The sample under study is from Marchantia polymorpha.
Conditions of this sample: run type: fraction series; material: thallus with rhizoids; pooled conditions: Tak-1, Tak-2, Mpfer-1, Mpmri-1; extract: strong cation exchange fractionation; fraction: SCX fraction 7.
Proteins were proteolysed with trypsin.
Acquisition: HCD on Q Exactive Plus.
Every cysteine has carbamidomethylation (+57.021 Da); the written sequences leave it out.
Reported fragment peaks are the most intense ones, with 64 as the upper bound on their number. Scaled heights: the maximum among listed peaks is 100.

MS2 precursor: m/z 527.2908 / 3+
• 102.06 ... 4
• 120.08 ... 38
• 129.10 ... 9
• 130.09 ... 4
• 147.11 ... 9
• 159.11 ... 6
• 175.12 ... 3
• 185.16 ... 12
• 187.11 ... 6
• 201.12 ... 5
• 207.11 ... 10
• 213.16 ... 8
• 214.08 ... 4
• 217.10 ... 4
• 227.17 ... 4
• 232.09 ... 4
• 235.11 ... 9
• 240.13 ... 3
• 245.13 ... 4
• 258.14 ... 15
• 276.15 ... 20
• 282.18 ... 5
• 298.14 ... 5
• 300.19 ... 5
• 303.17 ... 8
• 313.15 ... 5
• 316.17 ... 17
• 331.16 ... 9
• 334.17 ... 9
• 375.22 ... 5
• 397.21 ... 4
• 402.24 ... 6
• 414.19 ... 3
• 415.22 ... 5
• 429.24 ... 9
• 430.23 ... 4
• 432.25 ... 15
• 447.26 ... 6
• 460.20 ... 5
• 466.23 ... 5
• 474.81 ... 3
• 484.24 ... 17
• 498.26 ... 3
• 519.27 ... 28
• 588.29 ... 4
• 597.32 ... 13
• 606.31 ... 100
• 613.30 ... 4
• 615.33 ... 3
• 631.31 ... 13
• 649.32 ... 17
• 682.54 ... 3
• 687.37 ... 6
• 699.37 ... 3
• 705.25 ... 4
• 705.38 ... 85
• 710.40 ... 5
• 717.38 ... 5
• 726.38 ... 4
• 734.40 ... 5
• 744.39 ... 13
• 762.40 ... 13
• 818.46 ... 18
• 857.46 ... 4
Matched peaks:
147.11: y1 +K
276.15: y2 +E
375.22: y3 +V
432.25: y4 +G
519.27: y5 +S
606.31: y6 +S
705.38: y7 +V
818.46: y8 +L
235.11: b2 +FS
334.17: b3 +V
447.26: b4 +L
649.32: b6 +SD
762.40: b7 +L
129.10: y1-H2O
130.09: y1-NH3
258.14: y2-H2O
415.22: y4-NH3
588.29: y6-H2O
687.37: y7-H2O
615.33: y12-NH3++
217.10: b2-H2O
316.17: b3-H2O
631.31: b6-H2O
744.39: b7-H2O
207.11: a2
734.40: a7
159.11: int(SV-CO)
185.16: int(VL-CO)
187.11: int(SV)
201.12: int(LS)
213.16: int(VL)
214.08: int(SSG-H2O)
227.17: int(LL)
232.09: int(SSG)
282.18: int(SVL-H2O)
300.19: int(SVL)
331.16: int(VSSG)
102.06: imm. E
120.08: imm. F
Interpretation: FSVLSDLLVSSGVEK (very high)
Mods: none
Mass error: +0.1 ppm
Intensity explained: 81%
Precursor neutral mass: 1578.851 Da
Stretches of unproven order: F1-S2, S5-D6